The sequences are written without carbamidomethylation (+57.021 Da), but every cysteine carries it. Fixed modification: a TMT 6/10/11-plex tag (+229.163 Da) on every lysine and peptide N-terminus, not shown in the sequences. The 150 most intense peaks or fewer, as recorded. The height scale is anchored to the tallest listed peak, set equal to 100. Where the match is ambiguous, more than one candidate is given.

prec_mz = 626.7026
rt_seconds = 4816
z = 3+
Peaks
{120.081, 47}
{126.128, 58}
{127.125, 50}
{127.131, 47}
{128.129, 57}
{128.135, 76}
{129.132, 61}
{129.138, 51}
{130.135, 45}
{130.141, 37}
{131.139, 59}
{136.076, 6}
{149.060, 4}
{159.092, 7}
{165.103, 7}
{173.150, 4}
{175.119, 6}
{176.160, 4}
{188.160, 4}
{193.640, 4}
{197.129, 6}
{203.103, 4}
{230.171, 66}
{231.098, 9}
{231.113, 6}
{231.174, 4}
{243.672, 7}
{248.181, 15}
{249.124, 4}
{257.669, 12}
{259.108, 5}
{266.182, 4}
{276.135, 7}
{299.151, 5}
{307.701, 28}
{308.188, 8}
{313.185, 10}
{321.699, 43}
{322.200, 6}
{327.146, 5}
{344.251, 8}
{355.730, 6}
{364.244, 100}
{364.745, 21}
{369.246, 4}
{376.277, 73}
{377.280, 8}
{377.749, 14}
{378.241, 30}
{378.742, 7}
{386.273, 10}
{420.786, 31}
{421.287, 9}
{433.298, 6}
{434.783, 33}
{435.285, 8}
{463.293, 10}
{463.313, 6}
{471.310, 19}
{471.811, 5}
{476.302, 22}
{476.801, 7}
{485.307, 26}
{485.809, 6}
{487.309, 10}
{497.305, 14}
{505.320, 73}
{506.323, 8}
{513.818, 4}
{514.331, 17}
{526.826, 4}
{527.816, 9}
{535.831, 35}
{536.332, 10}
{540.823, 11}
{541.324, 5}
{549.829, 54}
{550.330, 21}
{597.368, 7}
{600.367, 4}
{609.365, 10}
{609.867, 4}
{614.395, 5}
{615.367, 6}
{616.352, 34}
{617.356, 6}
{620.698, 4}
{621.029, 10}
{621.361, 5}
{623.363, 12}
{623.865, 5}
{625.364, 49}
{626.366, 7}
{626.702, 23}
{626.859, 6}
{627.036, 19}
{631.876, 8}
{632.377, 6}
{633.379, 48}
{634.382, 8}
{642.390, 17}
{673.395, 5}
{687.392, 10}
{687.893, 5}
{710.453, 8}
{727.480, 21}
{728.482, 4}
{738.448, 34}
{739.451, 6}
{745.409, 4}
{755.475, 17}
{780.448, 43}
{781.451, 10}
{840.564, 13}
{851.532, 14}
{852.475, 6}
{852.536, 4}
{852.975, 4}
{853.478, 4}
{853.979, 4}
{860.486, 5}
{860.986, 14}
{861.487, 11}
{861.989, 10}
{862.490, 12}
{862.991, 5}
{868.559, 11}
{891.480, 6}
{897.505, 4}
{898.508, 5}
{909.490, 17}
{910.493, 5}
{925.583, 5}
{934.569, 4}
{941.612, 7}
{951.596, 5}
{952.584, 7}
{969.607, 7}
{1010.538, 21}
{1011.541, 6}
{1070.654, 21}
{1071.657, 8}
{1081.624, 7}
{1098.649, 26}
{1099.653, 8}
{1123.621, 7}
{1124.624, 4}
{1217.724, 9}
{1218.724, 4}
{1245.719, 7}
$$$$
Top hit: RQQILTEFQEK, firm
Modified residues: only the fixed ones | Theoretical neutral mass: 1877.0776 Da | Intensity explained: 74% | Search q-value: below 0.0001 | Neutral mass: 1877.086 Da
Ions assigned: imm. F (120.081), reporter ion (126.128), reporter ion (127.125), reporter ion (127.131), reporter ion (128.129), reporter ion (128.135), reporter ion (129.132), reporter ion (129.138), reporter ion (130.135), reporter ion (130.141), reporter ion (131.139), b1++ (193.640), int TE-CO (203.103), tag ion (230.171), int TE (231.098), tag ion M+1 (231.174), b2++ (257.669), int FQ (276.135), y3-H2O++ (308.188), b3-NH3++ (313.185), b3++ (321.699), b3++ M+1 (322.200), y1+ (376.277), y1+ M+1 (377.280), b4++ (378.241), b4++ M+1 (378.742), b1+ (386.273), b5++ (434.783), b5++ M+1 (435.285), b6-H2O++ (476.302), b6-H2O++ M+1 (476.801), b6++ (485.307), b6++ M+1 (485.809), y2-H2O+ (487.309), b2-NH3+ (497.305), y2+ (505.320), y2+ M+1 (506.323), b2+ (514.331), b7-H2O++ (540.823), b7-H2O++ M+1 (541.324), b7++ (549.829), b7++ M+1 (550.330), a3+ (614.395), y3-H2O+ (615.367), y3-NH3+ (616.352), y3-NH3+ M+1 (617.356), precursor-H2O+++ (620.698), precursor-NH3+++ (621.029), precursor-NH3+++ M+1 (621.361), b8++ (623.363), b8++ M+1 (623.865), precursor+++ (626.702), precursor+++ M+1 (627.036), y3+ (633.379), y3+ M+1 (634.382), b3+ (642.390), b9++ (687.392), b9++ M+1 (687.893), a4+ (727.480), a4+ M+1 (728.482), b4-NH3+ (738.448), b4-NH3+ M+1 (739.451), b4+ (755.475), y4+ (780.448), y4+ M+1 (781.451), a5+ (840.564), b5-NH3+ (851.532), b5-NH3+ M+1 (852.536), b5+ (868.559), y5-H2O+ (891.480), y5+ (909.490), y5+ M+1 (910.493), a6+ (941.612), b6-H2O+ (951.596), b6-NH3+ (952.584), b6+ (969.607), y6+ (1010.538), y6+ M+1 (1011.541), a7+ (1070.654), a7+ M+1 (1071.657), b7-NH3+ (1081.624), b7+ (1098.649), b7+ M+1 (1099.653), y7+ (1123.621), y7+ M+1 (1124.624), a8+ (1217.724), a8+ M+1 (1218.724), b8+ (1245.719)

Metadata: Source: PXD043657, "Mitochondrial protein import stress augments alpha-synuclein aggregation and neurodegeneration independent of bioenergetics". organism=Mus musculus. Mouse model of Parkinson disease expressing A53T alpha-synuclein was compared with the same model carrying a mild mitochondrial protein import clogger (Ant1 mutant). Detergent-insoluble fractions of spinal cord were analysed by TMT proteomics to find co-aggregating mitochondrial proteins. The sample: material: spinal cord, Triton X-100 insoluble fraction; extract: 0.5% Triton X-100 insoluble fraction. Protease: trypsin. Acquired on Orbitrap Fusion Lumos.